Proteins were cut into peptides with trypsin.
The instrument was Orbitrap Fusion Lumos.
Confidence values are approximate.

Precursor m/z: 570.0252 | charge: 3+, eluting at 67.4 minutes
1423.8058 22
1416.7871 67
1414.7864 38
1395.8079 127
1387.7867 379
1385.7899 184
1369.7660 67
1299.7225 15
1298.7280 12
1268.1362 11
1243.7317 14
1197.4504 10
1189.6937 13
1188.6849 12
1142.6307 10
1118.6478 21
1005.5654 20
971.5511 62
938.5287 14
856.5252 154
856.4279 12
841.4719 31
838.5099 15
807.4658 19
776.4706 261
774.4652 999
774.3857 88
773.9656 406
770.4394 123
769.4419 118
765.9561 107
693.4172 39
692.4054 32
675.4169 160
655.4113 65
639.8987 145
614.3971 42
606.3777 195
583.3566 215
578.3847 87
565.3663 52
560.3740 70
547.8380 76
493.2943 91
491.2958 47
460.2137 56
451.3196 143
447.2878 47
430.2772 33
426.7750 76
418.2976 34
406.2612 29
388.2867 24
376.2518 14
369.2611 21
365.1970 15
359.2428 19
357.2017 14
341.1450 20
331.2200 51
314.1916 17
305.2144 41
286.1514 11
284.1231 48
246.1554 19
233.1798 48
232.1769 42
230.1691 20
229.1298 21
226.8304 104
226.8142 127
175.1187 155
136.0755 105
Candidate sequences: {"[+304.2071]-K[+304.2071]DELALALAR": "99%"}
Formula: C64[13C]14H136N16[15N]4O21; Theoretical neutral mass: 1707.0540 Da; Precursor mass error: -0.1 ppm; Bonds covered: 9 of 9; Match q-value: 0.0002
Matched peaks:
175.1187  y1
229.1298  y2-NH3
246.1554  y2
305.2144  intact tag
359.2428  y3
369.2611  b1 2+
426.7750  b2 2+
430.2772  y4
491.2958  b3 2+
547.8380  b4 2+
583.3566  b5 2+
614.3971  y6
639.8987  b6 2+
675.4169  b7 2+
838.5099  y8-H2O
856.5252  y8
971.5511  y9